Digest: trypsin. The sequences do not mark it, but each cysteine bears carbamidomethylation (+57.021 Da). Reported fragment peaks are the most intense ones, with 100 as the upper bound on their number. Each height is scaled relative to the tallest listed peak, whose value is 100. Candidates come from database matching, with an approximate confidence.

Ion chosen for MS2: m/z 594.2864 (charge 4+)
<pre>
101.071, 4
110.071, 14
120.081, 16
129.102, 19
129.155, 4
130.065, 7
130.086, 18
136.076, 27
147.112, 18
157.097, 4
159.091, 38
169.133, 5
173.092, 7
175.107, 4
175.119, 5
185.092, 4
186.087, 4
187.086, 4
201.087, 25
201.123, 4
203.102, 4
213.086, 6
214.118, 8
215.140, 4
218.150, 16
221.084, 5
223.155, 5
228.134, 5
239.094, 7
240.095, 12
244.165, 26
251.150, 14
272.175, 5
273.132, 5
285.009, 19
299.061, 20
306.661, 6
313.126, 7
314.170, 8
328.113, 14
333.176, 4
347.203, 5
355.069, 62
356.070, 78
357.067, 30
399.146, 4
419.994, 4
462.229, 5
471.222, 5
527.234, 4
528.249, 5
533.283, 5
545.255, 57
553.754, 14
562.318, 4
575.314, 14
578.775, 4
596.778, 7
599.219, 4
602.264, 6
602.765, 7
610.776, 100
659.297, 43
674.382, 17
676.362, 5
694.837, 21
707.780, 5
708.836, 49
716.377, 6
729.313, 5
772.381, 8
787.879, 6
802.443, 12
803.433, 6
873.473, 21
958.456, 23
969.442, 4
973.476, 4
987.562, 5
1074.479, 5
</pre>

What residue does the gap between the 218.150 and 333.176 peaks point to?
The interval measures 115.026 and matches aspartate (D), residue mass 115.027.

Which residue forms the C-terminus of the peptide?
K, lysine.

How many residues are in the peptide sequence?
It has 20 residues.

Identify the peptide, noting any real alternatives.
#1 HLM[Oxidation]EISQNHNPVWINPDDAK 99%

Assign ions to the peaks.
147.112 [y1], 218.150 [y2], 333.176 [y3], 545.255 [y5], 273.132 [y5^2], 659.297 [y6], 772.381 [y7], 958.456 [y8], 251.150 [b2], 969.442 [b8], 553.754 [b9^2], 610.776 [b10^2], 708.836 [b12^2], 129.102 [y1-H2O], 130.086 [y1-NH3], 201.123 [y2-NH3], 471.222 [y8-NH3^2], 694.837 [y12-NH3^2], 602.264 [b10-NH3^2], 223.155 [a2], 185.092 [int. PD-CO], 213.086 [int. PD], 228.134 [int. IN], 328.113 [int. PDD], 101.071 [Imm-Q], 110.071 [Imm-H], 159.091 [Imm-W], 602.765 [b10-NH3^2 M+1]

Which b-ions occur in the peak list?
b2, b8, b9, b10 and b12.

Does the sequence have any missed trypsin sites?
None.

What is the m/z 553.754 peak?
m/z 553.754 is b9^2: the first 9 residues (HLMEISQNH), charge 2+.

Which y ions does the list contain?
y1, y2, y3, y5, y6, y7 and y8.